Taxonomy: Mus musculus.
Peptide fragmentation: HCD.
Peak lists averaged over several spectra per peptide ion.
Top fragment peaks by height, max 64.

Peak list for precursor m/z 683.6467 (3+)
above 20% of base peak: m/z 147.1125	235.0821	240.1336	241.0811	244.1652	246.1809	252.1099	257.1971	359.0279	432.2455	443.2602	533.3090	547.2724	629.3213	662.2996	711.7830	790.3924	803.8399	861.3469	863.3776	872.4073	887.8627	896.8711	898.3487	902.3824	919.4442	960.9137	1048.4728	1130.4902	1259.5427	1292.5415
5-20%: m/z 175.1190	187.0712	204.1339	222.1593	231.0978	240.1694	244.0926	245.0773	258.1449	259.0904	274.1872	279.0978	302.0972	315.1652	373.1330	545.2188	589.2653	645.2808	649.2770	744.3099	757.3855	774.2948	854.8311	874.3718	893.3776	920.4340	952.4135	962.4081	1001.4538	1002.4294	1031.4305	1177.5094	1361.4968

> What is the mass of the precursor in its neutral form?
Subtract 1.00728 from the m/z and multiply the result by 3: 2047.918 Da.

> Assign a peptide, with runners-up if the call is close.
KKADGEQDEEEKDDGEVK (0.99)

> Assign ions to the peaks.
147.1125 y1
246.1809 y2
432.2455 y4
547.2724 y5
662.2996 y6
790.3924 y7
919.4442 y8
1048.4728 y9
1177.5094 y10
589.2653 y10 2+
1292.5415 y11
803.8399 y14 2+
861.3469 y15 2+
896.8711 y16 2+
960.9137 y17 2+
257.1971 b2
443.2602 b4
629.3213 b6
315.1652 b6 2+
757.3855 b7
872.4073 b8
1001.4538 b9
1130.4902 b10
1259.5427 b11
902.3824 b16 2+
645.2808 y6-NH3
887.8627 y16-H2O 2+
952.4135 y17-NH3 2+
240.1694 b2-NH3
893.3776 b16-H2O 2+
187.0712 internal-AD
231.0978 internal-EE-CO
240.1336 internal-EK-H2O
241.0811 internal-EE-H2O
244.0926 internal-QD
245.0773 internal-DE
258.1449 internal-EK
259.0904 internal-EE
302.0972 internal-DGE
373.1330 internal-EQD
920.4340 y8 M+1

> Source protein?
Cell division cycle and apoptosis regulator protein 1 (Ccar1, Q8CH18), residues 603 to 620.

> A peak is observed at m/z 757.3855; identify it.
m/z 757.3855 represents b7, namely the first 7 residues (KKADGEQ), charge 1+.

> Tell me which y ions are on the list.
y1, y2, y4, y5, y6, y7, y8, y9, y10, y11, y14, y15, y16 and y17.